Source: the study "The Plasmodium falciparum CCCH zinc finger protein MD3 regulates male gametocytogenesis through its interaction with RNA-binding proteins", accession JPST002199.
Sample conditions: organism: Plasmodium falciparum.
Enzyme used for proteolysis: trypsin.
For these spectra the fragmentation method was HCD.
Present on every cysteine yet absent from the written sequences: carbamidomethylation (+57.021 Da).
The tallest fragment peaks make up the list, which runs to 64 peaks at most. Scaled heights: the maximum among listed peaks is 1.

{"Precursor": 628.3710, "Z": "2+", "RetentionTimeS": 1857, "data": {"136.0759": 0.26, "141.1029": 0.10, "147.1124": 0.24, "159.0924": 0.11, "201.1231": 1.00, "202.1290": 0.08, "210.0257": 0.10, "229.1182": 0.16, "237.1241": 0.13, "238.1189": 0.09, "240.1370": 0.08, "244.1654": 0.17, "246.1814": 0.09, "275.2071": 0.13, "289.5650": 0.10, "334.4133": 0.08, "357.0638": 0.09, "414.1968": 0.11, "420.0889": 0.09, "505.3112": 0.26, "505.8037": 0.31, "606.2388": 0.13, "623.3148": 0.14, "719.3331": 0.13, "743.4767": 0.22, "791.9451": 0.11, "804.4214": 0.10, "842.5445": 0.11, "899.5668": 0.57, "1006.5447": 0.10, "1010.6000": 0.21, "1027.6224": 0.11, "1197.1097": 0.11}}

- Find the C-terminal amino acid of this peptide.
  Lysine, symbol K.

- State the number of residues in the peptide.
  Length: 11 residues.

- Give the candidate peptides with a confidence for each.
  #1 DLQGVQNLLKK (99%)

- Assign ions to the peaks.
  y_1 = 147.11; y_2 = 275.21; y_6 = 743.48; y_7 = 842.54; y_8 = 899.57; y_9 = 1027.62; b_2 = 229.12; b_4 = 414.20; y_9-NH3 = 1010.60; y_9-NH3 2+ = 505.80; b_6-H2O = 623.31; a_2 = 201.12; a_2 M+1 = 202.13